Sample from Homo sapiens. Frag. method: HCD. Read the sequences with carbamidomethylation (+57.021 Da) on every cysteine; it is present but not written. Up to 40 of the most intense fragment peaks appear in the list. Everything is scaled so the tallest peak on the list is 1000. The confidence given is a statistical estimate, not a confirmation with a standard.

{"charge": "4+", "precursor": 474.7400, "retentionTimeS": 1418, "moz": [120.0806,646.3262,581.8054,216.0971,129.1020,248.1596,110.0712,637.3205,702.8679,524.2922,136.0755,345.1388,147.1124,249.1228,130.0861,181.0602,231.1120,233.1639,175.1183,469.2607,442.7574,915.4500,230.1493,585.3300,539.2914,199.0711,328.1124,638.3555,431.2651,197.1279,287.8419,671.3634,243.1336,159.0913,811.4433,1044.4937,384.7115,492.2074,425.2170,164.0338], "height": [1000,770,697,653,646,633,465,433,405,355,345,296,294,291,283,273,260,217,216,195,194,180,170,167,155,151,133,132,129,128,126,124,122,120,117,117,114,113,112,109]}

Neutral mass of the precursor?
The expression (m/z − 1.00728) × 4 evaluates to 1894.931 Da.

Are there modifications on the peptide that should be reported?
No.

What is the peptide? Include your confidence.
SQEFLEDADRKSLETK - 0.99

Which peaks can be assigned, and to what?
- 120.0806: immonium F
- 129.1020: y1-H2O
- 130.0861: y1-NH3
- 147.1124: y1
- 199.0711: b2-NH3
- 216.0971: b2
- 230.1493: y2-H2O
- 243.1336: internal-LE
- 248.1596: y2
- 287.8419: y7+++
- 328.1124: b3-NH3
- 345.1388: b3
- 492.2074: b4
- 524.2922: y9++
- 581.8054: y10++
- 637.3205: y11-H2O++
- 646.3262: y11++
- 702.8679: y12++

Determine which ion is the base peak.
The identity of the m/z 120.0806 peak is immonium F: the immonium ion of phenylalanine.